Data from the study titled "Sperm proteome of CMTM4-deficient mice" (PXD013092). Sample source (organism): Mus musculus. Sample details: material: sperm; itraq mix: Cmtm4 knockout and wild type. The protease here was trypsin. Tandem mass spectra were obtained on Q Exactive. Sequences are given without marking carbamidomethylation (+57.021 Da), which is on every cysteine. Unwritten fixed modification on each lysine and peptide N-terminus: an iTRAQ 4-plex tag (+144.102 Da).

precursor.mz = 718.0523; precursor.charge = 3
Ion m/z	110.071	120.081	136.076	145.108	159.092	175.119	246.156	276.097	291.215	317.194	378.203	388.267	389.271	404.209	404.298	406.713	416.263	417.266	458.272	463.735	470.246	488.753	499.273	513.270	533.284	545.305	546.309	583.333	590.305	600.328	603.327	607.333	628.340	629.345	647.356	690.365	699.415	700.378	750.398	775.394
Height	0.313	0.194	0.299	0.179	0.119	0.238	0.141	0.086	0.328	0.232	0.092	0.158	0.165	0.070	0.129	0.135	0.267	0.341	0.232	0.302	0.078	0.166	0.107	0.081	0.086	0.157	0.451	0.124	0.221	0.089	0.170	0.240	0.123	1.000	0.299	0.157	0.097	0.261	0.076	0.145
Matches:
* GAMLTHGNVVADFSGFLK (90%)
Formula: C92[13C]6H154N24[15N]2O26S; Intensity explained: 23%; Taxon: Mus musculus; Precursor neutral mass: 2151.135 Da
Identified fragments: 110.071 H immonium; 120.081 F immonium; 145.108 tag ion; 291.215 y1+; 378.203 b6++; 404.209 b3+; 404.298 y2+; 406.713 b7++; 463.735 b8++; 513.270 b9++; 600.328 b5-H2O+